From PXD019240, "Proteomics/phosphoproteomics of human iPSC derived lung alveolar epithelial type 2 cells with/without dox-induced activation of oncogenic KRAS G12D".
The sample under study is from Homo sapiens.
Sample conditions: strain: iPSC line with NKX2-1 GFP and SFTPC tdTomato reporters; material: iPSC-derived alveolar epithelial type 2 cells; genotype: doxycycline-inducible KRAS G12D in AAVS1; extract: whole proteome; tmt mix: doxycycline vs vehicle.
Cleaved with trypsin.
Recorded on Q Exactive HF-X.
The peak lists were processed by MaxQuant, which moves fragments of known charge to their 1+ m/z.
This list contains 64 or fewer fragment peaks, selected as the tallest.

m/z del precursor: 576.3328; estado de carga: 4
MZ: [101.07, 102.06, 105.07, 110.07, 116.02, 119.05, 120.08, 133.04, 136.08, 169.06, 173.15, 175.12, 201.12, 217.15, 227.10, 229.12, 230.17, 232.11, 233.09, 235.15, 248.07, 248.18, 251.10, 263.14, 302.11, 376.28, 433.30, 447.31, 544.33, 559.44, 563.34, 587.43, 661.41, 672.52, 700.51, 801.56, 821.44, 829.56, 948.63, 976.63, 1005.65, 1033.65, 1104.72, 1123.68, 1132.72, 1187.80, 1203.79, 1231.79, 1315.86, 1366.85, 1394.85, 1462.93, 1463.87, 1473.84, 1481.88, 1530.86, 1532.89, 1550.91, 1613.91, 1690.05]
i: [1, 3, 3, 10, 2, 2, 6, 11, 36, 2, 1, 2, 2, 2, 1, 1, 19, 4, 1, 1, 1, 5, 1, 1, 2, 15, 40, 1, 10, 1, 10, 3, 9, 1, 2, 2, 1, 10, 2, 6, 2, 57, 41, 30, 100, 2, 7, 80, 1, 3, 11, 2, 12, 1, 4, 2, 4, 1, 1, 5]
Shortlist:
1. [+229.1629]-K[+229.1629]IEFGVVYSC[+57.0215]VEGK[+229.1629] (0.99)
Mods: a TMT 6/10/11-plex tag on the N-terminus, a TMT 6/10/11-plex tag on K1, carbamidomethylation on C10 and a TMT 6/10/11-plex tag on K14; Formula: C97[13C]12H175N20[15N]3O28S; Calculated mass: 2301.3011 Da; Share of listed intensity explained: 84%; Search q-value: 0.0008; Species: Homo sapiens
Ions assigned: 376.28 -> y1, 433.30 -> y2, 217.15 -> y2(2+), 661.41 -> y4, 821.44 -> y5, 587.43 -> b1, 700.51 -> b2, 829.56 -> b3, 976.63 -> b4, 1033.65 -> b5, 1132.72 -> b6, 1231.79 -> b7, 1394.85 -> b8, 1481.88 -> b9, 544.33 -> y3-H2O, 1463.87 -> b9-H2O, 559.44 -> a1, 672.52 -> a2, 801.56 -> a3, 948.63 -> a4, 1005.65 -> a5, 1104.72 -> a6, 1203.79 -> a7, 1366.85 -> a8, 201.12 -> int(VE-CO), 229.12 -> int(VE), 233.09 -> int(YS-H2O), 235.15 -> int(VY-CO), 248.07 -> int(SC[+57.0215]), 251.10 -> int(YS), 263.14 -> int(VY), 102.06 -> imm. E, 120.08 -> imm. F, 133.04 -> imm. C(cam), 136.08 -> imm. Y, 230.17 -> cleaved tag